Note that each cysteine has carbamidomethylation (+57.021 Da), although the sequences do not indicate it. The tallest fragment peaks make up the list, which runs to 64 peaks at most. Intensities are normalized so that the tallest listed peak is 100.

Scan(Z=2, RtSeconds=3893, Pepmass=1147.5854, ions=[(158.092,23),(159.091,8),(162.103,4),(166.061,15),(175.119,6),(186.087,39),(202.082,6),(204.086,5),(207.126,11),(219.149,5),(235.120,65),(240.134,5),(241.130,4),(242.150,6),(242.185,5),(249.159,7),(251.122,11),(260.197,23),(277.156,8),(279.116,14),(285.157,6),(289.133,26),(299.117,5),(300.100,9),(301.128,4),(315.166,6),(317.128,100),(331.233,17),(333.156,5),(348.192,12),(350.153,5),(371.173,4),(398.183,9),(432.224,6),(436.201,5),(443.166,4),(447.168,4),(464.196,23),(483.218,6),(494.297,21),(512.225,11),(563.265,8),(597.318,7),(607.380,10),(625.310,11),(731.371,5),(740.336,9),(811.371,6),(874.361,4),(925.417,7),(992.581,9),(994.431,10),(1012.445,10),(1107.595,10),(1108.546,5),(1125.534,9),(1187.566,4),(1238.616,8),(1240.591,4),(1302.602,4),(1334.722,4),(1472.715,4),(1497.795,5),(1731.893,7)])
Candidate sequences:
* NAMFVPHYNLN(deam)ANSIIYALK 50%
* NAMFVPHYNLN(deam)ANSILYALK 50%
The I/L forms fit the peaks equally well.
Measured neutral mass: 2293.156 Da
Peak identities for the first candidate:
  158.092 a2+
  186.087 b2+
  202.082 internal-NS
  235.120 internal-PH
  242.185 y2-H2O+
  249.159 internal-IY-CO
  251.122 internal-MF-CO
  260.197 y2+
  277.156 internal-IY
  279.116 internal-MF
  289.133 a3+
  299.117 b3-H2O+
  300.100 b3-NH3+
  301.128 internal-HY
  315.166 internal-NSI
  317.128 b3+
  331.233 y3+
  348.192 internal-IYA
  350.153 internal-AMF
  398.183 internal-PHY
  436.201 a4+
  447.168 b4-NH3+
  464.196 b4+
  494.297 y4+
  512.225 internal-PHYN
  563.265 b5+
  607.380 y5+
  625.310 internal-PHYNL
  740.336 internal-PHYNLN(deam)
  992.581 y9+
  1107.595 y10+
  1187.566 b10+
  1302.602 b11+
  1334.722 y12+
  1497.795 y13+
  1731.893 y15+

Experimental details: Enzymatic digestion was performed using trypsin. Fragmentation type: HCD.